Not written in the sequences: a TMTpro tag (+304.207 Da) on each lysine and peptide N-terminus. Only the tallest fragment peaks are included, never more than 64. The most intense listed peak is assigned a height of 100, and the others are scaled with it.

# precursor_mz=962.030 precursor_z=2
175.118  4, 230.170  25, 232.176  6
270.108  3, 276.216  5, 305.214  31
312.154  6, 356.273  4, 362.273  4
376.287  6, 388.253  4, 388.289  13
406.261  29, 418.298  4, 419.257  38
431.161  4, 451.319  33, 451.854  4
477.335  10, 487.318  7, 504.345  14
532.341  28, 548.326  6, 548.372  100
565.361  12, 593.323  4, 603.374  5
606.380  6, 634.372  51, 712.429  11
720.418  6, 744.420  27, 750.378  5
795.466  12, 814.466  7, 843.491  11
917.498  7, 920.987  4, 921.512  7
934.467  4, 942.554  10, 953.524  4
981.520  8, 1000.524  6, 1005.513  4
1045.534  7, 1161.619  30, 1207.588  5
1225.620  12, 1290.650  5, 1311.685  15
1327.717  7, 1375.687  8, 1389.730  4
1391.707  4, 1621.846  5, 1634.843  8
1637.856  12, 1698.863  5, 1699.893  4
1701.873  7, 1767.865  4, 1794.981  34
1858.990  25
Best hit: NLPDVVM[+15.9949]NGDPK (99%)
Modifications: oxidation on M7
Elemental formula: C71[13C]14H141N17[15N]4O26S
Theoretical neutral mass: 1922.0428 Da
Organism: Mus musculus
Observed mass: 1922.045 Da
Fragment matches:
- GDP internal, 270.108
- whole tag, 305.214
- PDV internal, 312.154
- b1, 419.257
- y1, 451.319
- a2, 504.345
- b2, 532.341
- y2, 548.372
- y4, 720.418
- b4, 744.420
- b5, 843.491
- y6-CH4SO, 917.498
- b6, 942.554
- y8-H2O, 1161.619
- b10-CH4SO, 1311.685
- y10-CH4SO, 1327.717
- b10, 1375.687
- y10, 1391.707

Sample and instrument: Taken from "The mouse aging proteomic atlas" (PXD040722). organism=Mus musculus. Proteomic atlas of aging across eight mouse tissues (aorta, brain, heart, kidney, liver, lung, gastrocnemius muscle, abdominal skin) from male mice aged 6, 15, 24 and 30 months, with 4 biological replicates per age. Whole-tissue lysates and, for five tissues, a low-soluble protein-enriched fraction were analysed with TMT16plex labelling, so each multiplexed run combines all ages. Sample details: strain: C57BL/6J; genotype: wild type; mixed in run: ages 6, 15, 24 and 30 months. Peptides were produced with trypsin as the protease. Data were collected on Orbitrap Fusion Lumos.